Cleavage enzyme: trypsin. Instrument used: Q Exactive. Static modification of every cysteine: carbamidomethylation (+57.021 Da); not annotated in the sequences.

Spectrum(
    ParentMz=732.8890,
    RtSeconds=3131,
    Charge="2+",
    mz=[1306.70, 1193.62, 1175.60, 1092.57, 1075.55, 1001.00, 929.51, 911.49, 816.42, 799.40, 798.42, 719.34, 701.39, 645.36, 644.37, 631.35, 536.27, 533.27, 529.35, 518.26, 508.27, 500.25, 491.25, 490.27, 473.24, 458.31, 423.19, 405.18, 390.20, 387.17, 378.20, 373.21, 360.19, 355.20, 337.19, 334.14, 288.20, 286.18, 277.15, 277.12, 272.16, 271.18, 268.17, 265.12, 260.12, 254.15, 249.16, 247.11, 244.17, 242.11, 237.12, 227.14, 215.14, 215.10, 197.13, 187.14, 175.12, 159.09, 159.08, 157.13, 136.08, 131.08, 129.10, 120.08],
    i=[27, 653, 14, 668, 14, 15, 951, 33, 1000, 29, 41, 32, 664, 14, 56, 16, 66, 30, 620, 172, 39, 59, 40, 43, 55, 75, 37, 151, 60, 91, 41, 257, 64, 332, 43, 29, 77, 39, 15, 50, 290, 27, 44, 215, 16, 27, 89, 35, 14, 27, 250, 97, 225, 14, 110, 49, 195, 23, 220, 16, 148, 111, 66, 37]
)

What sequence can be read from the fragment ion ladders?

The precursor is at m/z 732.8890, its charge is 2+, and its neutral mass is 1463.763 Da.

y series from the C-terminal end, starting value H2O + H+ (19.018):
y1 175.12: +156.10 = R
y2 288.20: +113.08 = L/I
y4 458.31: +170.11 = a gap that may be A + V, or G + L/I (this step gives no order)
y5 529.35: +71.04 = A
y6 644.37: +115.02 = D
y7 701.39: +57.02 = G
y8 816.42: +115.03 = D
y9 929.51: +113.09 = L/I
y10 1092.57: +163.06 = Y
y11 1193.62: +101.05 = T
y12 1306.70: +113.08 = L/I
The whole peptide (MH+) lies 158.07 above the last y ion, matching a gap that may be A + S, or G + T (this step gives no order)

b ladder as read from the N-terminus, with a proton (1.007) as the base:
b2 159.08: +158.07 = a gap that may be A + S, or G + T (this step gives no order)
b3 272.16: +113.08 = L/I
b4 373.21: +101.05 = T
b5 536.27: +163.06 = Y

These steps get as far as <gap 158.07>LTYLDGDA<gap 170.11>LR, leaving the gaps open. L stands for leucine or isoleucine, which have the same mass.

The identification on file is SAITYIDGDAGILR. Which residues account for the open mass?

The gap of 158.07 is SA, calculated 158.069.
The gap of 170.11 is GI, calculated 170.106.
Whole peptide: calculated 1463.762 Da, measured 1463.763.

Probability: 99%
Peak identities: 131.08 (a2), 136.08 (Y immonium), 159.08 (b2), 175.12 (y1), 187.14 (IT-CO internal), 197.13 (IT-H2O internal), 215.14 (IT internal), 237.12 (TY-CO internal), 244.17 (a3), 247.11 (TY-H2O internal), 249.16 (YI-CO internal), 254.15 (b3-H2O), 265.12 (TY internal), 268.17 (AIT-H2O internal), 271.18 (y2-NH3), 272.16 (b3), 277.15 (YI internal), 286.18 (AIT internal), 288.20 (y2), 355.20 (b4-H2O), 360.19 (ITY-H2O internal), 373.21 (b4), 378.20 (ITY internal), 458.31 (y4), 508.27 (a5), 518.26 (b5-H2O), 529.35 (y5), 536.27 (b5), 631.35 (b6-H2O), 644.37 (y6), 701.39 (y7), 798.42 (y8-H2O), 799.40 (y8-NH3), 816.42 (y8), 911.49 (y9-H2O), 929.51 (y9), 1075.55 (y10-NH3), 1092.57 (y10), 1175.60 (y11-H2O), 1193.62 (y11), 1306.70 (y12)